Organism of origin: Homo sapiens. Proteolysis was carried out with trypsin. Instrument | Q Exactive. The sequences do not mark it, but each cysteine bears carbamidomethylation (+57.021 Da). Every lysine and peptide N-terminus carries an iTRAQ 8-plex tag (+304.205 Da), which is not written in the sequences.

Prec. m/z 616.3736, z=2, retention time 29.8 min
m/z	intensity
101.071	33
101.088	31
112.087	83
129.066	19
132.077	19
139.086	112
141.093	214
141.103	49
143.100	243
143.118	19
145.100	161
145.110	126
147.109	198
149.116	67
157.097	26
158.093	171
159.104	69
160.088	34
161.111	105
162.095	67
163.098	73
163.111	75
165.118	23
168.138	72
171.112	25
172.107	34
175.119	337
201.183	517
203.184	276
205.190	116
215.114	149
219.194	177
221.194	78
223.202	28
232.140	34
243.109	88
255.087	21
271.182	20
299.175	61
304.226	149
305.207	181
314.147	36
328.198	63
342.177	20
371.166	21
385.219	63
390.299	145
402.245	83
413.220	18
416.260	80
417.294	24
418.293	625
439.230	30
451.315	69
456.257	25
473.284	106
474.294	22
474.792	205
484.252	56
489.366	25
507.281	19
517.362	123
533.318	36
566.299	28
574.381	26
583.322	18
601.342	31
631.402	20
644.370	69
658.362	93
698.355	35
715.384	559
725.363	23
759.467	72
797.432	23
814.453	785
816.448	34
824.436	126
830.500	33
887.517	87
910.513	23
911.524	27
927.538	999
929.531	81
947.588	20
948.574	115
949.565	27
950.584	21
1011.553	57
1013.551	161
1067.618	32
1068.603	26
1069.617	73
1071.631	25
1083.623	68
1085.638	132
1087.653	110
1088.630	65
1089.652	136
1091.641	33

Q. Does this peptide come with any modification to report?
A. The answer is no.

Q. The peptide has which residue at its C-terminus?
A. Arginine (R).

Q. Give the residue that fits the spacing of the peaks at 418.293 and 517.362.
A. A gap of 99.069 fits valine (V), residue mass 99.068.

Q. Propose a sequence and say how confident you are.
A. LVGGQAGLGR (firm, 99%)

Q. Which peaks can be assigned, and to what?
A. 101.07: imm Q, 112.09: imm R-NH3, 158.09: y(1)-NH3, 175.12: y(1), 215.11: y(2)-NH3, 232.14: y(2), 243.11: internal-GGQ, 314.15: internal-GGQA, 328.20: y(3)-NH3, 342.18: internal-VGGQ, 385.22: y(4)-NH3, 390.30: a(1), 402.25: y(4), 418.29: b(1), 456.26: y(5)-NH3, 473.28: y(5), 489.37: a(2), 517.36: b(2), 574.38: b(3), 601.34: y(6), 631.40: b(4), 658.36: y(7), 698.36: y(8)-NH3, 715.38: y(8), 759.47: b(5), 797.43: y(9)-NH3, 814.45: y(9), 830.50: b(6), 887.52: b(7)

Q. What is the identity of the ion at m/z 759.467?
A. The ion observed at m/z 759.467 is b(5). It represents the first 5 residues (LVGGQ), charge 1+.

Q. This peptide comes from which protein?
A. EMILIN-1 (EMILIN1, Q9Y6C2), residues 779 to 788.